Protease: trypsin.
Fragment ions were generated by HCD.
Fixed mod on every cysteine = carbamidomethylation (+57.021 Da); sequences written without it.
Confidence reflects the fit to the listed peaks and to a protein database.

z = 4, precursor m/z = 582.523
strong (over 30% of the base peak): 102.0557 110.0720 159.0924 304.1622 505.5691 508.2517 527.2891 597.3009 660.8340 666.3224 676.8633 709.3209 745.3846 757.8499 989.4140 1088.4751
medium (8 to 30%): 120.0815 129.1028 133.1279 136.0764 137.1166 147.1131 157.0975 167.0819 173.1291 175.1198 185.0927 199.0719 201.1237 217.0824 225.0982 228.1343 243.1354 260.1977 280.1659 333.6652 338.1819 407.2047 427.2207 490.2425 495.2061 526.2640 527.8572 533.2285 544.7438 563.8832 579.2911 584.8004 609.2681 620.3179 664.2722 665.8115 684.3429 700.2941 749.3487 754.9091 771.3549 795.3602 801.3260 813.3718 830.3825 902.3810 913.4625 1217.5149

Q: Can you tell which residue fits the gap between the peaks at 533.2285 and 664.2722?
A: The distance between the peaks is 131.0437, which fits the residue mass of methionine (M), 131.0405.

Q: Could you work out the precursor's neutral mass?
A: Using (m/z − 1.00728) × 4, the mass is 2326.063 Da.

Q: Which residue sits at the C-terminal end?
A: Residue: arginine (R).

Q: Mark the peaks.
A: 175.1198 y1 | 304.1622 y2 | 533.2285 y4 | 664.2722 y5 | 801.3260 y6 | 902.3810 y7 | 989.4140 y8 | 495.2061 y8²⁺ | 1088.4751 y9 | 544.7438 y9²⁺ | 1217.5149 y10 | 609.2681 y10²⁺ | 665.8115 y11²⁺ | 709.3209 y12²⁺ | 757.8499 y13²⁺ | 505.5691 y13³⁺ | 225.0982 b2 | 338.1819 b3 | 526.2640 b5 | 597.3009 b6 | 684.3429 b7 | 813.3718 b8 | 749.3487 y13-NH3²⁺ | 407.2047 b4-H2O | 508.2517 b5-H2O | 579.2911 b6-H2O | 666.3224 b7-H2O | 333.6652 b7-H2O²⁺ | 795.3602 b8-H2O | 660.8340 b13-H2O²⁺ | 157.0975 int. PS-CO | 167.0819 int. PS-H2O | 173.1291 int. SL-CO | 185.0927 int. PS | 199.0719 int. SE-H2O | 201.1237 int. SL | 217.0824 int. SE | 243.1354 int. LE | 427.2207 int. EPSL | 102.0557 imm. E | 110.0720 imm. H

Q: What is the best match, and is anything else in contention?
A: HSLSTASEPSLEVSTHMNDER
Chance of being right: 99%

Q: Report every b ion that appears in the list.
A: b2, b3, b5, b6, b7 and b8.

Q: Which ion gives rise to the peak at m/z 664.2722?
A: At m/z 664.2722: y5, corresponding to the last 5 residues (MNDER), charge 1+.

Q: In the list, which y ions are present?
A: y1, y2, y4, y5, y6, y7, y8, y9, y10, y11, y12 and y13.

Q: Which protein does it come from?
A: Ubiquitin carboxyl-terminal hydrolase 53 (USP53, Q70EK8), residues 961 to 981.